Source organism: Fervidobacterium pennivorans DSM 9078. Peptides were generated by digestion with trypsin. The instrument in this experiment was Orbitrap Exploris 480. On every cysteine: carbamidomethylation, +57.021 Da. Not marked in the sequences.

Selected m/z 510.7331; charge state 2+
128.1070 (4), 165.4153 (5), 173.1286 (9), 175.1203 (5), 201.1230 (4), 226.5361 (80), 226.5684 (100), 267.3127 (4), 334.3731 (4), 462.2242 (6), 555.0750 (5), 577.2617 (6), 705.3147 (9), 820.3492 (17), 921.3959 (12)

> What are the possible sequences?
* VTDQDSAER (prob. 0.99)

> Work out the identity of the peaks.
[(175.1203, "y1"), (577.2617, "y5"), (705.3147, "y6"), (820.3492, "y7"), (921.3959, "y8"), (201.1230, "b2"), (173.1286, "a2")]